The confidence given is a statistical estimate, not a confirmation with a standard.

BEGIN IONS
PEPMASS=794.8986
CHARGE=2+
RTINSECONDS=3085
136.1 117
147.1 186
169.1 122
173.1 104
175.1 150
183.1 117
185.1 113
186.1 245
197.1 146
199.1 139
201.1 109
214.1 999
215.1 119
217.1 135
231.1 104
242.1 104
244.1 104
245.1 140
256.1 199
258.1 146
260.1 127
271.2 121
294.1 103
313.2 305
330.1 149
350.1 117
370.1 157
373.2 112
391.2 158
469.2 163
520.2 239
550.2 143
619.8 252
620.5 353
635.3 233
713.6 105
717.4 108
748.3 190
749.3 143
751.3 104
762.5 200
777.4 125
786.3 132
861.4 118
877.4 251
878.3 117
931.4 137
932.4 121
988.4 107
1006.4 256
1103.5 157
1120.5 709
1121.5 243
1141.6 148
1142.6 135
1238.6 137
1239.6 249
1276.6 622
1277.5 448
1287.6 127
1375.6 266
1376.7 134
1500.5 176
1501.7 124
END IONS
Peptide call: VNVK[+27.9949]NEEIDEMIK (fairly high)
PTMs: formylation on K4
Molecular formula: C67H113N17O25S
Monoisotopic mass: 1587.7814 Da
Backbone bonds with an ion: 11 of 12
From protein: Myosin regulatory light chain 2, ventricular/cardiac muscle isoform (MYL2, P10916)
Organism: Homo sapiens
Residues the ladder does not order: V1-N2
Assigned peaks:
mz,ion
147.1,y1
186.1,a2
197.1,b2-NH3
214.1,b2
242.1,y2-H2O
260.1,y2
313.2,b3
373.2,y3-H2O
391.2,y3
469.2,b4
520.2,y4
635.3,y5
748.3,y6
877.4,y7
878.3,y7+i
988.4,y8-H2O
1006.4,y8
1120.5,y9
1121.5,y9+i
1276.6,y10
1277.5,y10+i
1375.6,y11
1376.7,y11+i

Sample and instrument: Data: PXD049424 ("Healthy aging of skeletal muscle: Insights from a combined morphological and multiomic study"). Sampled organism(s): Homo sapiens. The sample: material: skeletal muscle biopsy; clinical group: healthy (no neuromuscular disorder); extract: whole tissue protein lysate, tryptic digest. The peptides result from digestion with trypsin. Mass spectrometer Orbitrap Fusion Lumos, fragmentation HCD. Fragment m/z values are accurate only to about 0.5.